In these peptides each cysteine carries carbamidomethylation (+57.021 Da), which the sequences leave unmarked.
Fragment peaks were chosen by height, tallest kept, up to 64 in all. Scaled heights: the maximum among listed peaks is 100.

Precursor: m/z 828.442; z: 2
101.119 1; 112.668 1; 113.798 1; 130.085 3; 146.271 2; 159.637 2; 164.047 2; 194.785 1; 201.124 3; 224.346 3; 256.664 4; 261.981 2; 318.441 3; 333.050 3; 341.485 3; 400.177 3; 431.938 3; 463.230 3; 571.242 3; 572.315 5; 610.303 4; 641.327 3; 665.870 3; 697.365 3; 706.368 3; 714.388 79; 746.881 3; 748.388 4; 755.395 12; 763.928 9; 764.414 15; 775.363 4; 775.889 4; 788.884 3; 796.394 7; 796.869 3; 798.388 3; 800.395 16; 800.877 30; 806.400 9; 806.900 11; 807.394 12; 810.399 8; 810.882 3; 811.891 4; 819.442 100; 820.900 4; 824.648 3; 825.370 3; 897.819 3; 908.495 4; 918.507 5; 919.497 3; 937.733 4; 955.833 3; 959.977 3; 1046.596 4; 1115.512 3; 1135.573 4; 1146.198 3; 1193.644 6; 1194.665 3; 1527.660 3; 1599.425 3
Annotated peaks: 748.39 -> y6, 918.51 -> y8 +VA, 1046.60 -> y9 +K, 1193.64 -> y10 +F, 665.87 -> y11++ +H, 714.39 -> y12++ +P, 763.93 -> y13++ +V, 463.23 -> b4, 610.30 -> b5 +F, 908.50 -> b8 +KVA, 755.40 -> b13++, 130.09 -> y1-NH3, 746.88 -> b13-NH3++, 201.12 -> a2, 819.44 -> prec-H2O++
Peptide: EVPHFKVAPEEFVK, 99%
Modifications: none; Theoretical neutral mass: 1654.8719 Da; Matched intensity: 51%; Bonds covered: 8 of 13

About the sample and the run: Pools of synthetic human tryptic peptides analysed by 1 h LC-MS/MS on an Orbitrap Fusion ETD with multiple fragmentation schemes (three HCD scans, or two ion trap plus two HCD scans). Conditions of this sample: run type: standard. Fragmentation technique: HCD. Source: synthetic peptides.